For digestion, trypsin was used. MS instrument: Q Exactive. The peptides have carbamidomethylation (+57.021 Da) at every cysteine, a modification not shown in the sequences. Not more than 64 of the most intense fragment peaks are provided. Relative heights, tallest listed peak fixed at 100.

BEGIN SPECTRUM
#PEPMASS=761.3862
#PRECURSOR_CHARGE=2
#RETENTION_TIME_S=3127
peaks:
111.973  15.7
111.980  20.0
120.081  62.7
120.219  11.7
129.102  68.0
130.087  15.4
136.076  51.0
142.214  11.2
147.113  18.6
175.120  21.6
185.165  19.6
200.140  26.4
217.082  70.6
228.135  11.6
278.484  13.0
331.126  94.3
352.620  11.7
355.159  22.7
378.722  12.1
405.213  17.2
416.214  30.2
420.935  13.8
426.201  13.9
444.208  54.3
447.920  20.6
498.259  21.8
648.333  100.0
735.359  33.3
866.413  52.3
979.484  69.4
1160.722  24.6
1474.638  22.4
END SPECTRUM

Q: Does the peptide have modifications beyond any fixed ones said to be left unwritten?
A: None.

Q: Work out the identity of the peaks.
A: 147.113: y1; 648.333: y5; 735.359: y6; 866.413: y7; 979.484: y8; 217.082: b2; 331.126: b3; 444.208: b4; 129.102: y1-H2O; 130.087: y1-NH3; 405.213: y3-NH3; 426.201: b4-H2O; 416.214: a4; 200.140: internal-NL-CO; 228.135: internal-NL; 355.159: internal-PEQ; 120.081: immonium F

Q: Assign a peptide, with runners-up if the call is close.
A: SENLVLMSPEQFK (high)

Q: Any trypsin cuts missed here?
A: Missed sites: 0.

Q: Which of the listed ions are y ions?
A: y1, y5, y6, y7 and y8.

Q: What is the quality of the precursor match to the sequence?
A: From the calculated m/z, 761.3845, an error of +2.2 ppm follows.

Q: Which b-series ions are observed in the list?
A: b2, b3 and b4.